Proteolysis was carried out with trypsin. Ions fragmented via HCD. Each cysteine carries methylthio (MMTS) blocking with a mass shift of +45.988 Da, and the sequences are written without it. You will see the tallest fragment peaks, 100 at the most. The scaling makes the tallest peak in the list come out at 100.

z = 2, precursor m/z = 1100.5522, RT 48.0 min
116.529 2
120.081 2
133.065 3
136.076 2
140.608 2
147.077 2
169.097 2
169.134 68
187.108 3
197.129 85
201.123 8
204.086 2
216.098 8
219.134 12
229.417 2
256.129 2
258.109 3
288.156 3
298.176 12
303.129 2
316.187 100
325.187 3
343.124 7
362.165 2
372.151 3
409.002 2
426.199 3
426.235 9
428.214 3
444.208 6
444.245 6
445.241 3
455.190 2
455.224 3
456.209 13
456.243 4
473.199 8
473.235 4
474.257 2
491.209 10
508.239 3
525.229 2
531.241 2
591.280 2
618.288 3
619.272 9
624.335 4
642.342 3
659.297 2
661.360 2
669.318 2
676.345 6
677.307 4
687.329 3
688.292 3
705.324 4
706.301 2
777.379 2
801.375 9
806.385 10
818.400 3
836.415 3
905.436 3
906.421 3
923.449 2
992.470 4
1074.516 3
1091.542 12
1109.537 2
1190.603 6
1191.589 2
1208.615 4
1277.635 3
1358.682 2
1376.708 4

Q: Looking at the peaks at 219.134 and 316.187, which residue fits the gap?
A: A difference of 97.053 is observed; it matches proline (P), residue mass 97.053.

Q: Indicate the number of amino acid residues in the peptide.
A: Length: 22 residues.

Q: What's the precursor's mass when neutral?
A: Result 2199.090 Da; calc: (m/z − 1.00728) × 2.

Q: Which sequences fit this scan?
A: QSSGLYSLSSVVSVTSSSQPVT
Chance of being right: 0.99

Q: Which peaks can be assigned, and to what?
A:
| m/z | ion |
|---|---|
| 136.076 | Imm-Y |
| 169.097 | internal SV-H2O |
| 169.134 | internal PV-CO |
| 187.108 | internal SV |
| 197.129 | internal PV |
| 201.123 | y2-H2O |
| 216.098 | b2 |
| 219.134 | y2 |
| 288.156 | internal SLS |
| 298.176 | y3-H2O |
| 303.129 | b3 |
| 316.187 | y3 |
| 325.187 | internal QPV |
| 343.124 | b4-NH3 |
| 426.235 | y4-H2O |
| 444.245 | y4 |
| 445.241 | a5 |
| 455.224 | b5-H2O |
| 456.209 | b5-NH3 |
| 473.235 | b5 |
| 618.288 | b6-H2O |
| 619.272 | b6-NH3 |
| 687.329 | y7-H2O |
| 705.324 | b7-H2O |
| 706.301 | b7-NH3 |
| 806.385 | y8 |
| 818.400 | b8-H2O |
| 836.415 | b8 |
| 905.436 | b9-H2O |
| 906.421 | b9-NH3 |
| 923.449 | b9 |
| 1074.516 | y11-NH3 |
| 1091.542 | y11 |
| 1109.537 | b11 |
| 1191.589 | b12-NH3 |
| 1208.615 | b12 |
| 1277.635 | y13 |
| 1376.708 | b14-H2O |

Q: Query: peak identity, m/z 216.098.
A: The annotation at m/z 216.098 is b2, which stands for the first 2 residues (QS), charge 1+.

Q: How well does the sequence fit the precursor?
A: Calculated m/z: 1100.5526; error: -0.4 ppm.